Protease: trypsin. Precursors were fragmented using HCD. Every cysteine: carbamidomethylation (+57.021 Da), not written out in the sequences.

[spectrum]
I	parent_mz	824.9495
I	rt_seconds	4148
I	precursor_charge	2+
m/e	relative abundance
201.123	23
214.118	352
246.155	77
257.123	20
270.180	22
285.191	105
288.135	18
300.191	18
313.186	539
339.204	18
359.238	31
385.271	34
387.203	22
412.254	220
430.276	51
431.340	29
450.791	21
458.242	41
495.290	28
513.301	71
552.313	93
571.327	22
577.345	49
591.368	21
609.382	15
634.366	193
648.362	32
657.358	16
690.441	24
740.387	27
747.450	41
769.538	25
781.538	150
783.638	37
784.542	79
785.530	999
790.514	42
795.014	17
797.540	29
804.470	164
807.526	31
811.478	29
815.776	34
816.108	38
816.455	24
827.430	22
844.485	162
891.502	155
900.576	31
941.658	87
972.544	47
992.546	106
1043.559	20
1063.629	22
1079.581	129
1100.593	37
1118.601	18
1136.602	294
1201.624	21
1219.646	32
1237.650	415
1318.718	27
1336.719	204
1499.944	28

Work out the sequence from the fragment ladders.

The precursor m/z of 824.9495 at charge 2+ translates to a neutral mass of 1647.884 Da.

In the y series, reading runs from the C-terminus and begins at water plus a proton (19.018):
y2 246.155: +227.137 = possibly A + R, or L/I + N, or Q + V (order not shown)
y3 359.238: +113.083 = L/I
y4 430.276: +71.038 = A
y5 577.345: +147.069 = F
y6 634.366: +57.021 = G
y7 747.450: +113.084 = L/I
y8 804.470: +57.020 = G
y9 891.502: +87.032 = S
y10 992.546: +101.044 = T
y11 1079.581: +87.035 = S
y12 1136.602: +57.021 = G
y13 1237.650: +101.048 = T
y14 1336.719: +99.069 = V
The last y ion falls 312.17 short of MH+, which corresponds to a gap (residues unknown)

b ions, from the N-terminus, starting at a proton (1.007):
b2 214.118: +213.111 = possibly G + R, or N + V (order not shown)
b3 313.186: +99.068 = V
b4 412.254: +99.068 = V
b5 513.301: +101.047 = T
b7 657.358: +144.057 = possibly G + S (order not shown)

Result: <gap 213.111>VVTGSTSGLGFAL<gap 227.137>, incomplete where a mass is shown. Any L could be I.

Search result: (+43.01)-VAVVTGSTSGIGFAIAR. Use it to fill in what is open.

(+43.01)-VA weighs 213.111, for the gap of 213.111.
AR weighs 227.138, for the gap of 227.137.
Whole peptide: calculated 1647.894 Da, measured 1647.884.

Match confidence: 0.99
Peak identities: 246.155 (y2), 359.238 (y3), 430.276 (y4), 577.345 (y5), 634.366 (y6), 747.450 (y7), 804.470 (y8), 891.502 (y9), 992.546 (y10), 1079.581 (y11), 1136.602 (y12), 1237.650 (y13), 1336.719 (y14), 214.118 (b2), 313.186 (b3), 412.254 (b4), 513.301 (b5), 657.358 (b7), 1118.601 (y12-H2O), 1318.718 (y14-H2O), 495.290 (b5-H2O), 552.313 (b6-H2O), 740.387 (b8-H2O), 827.430 (b9-H2O), 1201.624 (b13-H2O), 285.191 (a3), 201.123 (internal VT), 270.180 (internal AVV), 300.191 (internal VVT)